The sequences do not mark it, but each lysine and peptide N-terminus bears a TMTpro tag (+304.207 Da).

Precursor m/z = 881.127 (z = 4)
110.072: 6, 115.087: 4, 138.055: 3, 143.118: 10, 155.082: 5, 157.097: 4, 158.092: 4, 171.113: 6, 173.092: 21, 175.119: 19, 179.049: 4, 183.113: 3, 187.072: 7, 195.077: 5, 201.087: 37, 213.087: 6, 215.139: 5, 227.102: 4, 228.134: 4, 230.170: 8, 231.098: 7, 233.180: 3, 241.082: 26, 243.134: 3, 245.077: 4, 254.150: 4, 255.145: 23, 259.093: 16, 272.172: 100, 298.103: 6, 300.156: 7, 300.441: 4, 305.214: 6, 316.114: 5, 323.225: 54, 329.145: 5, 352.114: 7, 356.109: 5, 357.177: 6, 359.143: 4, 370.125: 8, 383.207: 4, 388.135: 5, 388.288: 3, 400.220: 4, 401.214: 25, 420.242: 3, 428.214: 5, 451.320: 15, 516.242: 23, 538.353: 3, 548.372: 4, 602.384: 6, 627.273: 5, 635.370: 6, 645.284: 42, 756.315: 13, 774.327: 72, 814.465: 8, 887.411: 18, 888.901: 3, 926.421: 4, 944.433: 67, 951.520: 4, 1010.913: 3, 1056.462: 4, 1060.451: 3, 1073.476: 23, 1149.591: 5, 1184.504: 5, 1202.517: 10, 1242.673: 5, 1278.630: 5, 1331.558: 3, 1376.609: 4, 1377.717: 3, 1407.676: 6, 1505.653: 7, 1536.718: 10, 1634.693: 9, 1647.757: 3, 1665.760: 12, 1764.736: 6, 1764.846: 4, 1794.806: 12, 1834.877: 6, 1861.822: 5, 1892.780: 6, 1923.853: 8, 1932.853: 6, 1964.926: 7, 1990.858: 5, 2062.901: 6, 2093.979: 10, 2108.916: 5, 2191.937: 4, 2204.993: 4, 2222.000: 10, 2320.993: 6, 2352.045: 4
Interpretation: AEVGAPLS[+79.9663]PDHSEEEEEEEEGLEEDEPR, likely, 80% / AEVGAPLSPDHS[+79.9663]EEEEEEEEGLEEDEPR, unlikely, 10%
Organism: Homo sapiens; Measured neutral mass: 3520.479 Da
Peak labels for the leading candidate: y(1) (175.12), y(2) (272.17), y(3) (401.21), y(4) (516.24), y(5) (645.28), y(6) (774.33), y(7) (887.41), y(8) (944.43), y(9) (1073.48), y(10) (1202.52), y(11) (1331.56), b(15) (1932.85), y(1)-NH3 (158.09), y(2)-NH3 (255.15), y(3)-H2O (383.21), y(5)-H2O (627.27), y(6)-H2O (756.32), y(8)-H2O (926.42), y(10)-H2O (1184.50), b(15)-H3PO4 (1834.88), b(18)-H3PO4 (2222.00), int GL-CO (143.12), int VG (157.10), int GL (171.11), int EG (187.07), int PD (213.09), int LE-CO (215.14), int EP (227.10), int VGA (228.13), int EE-CO (231.10), int EE-H2O (241.08), int LE (243.13), int ED (245.08), int EE (259.09), int EEG-H2O (298.10), int EGL (300.16), int EEG (316.11), int EVGA (357.18), int EEE-H2O (370.13), int EEE (388.14), H immonium (110.07), intact tag (305.21)

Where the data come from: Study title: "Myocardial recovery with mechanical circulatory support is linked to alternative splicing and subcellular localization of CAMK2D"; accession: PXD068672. Biological source: Homo sapiens. The proteins had been digested by trypsin. Spectra from Q Exactive HF-X. Processing: isotope clusters collapsed and converted to charge 1; other peaks left as measured.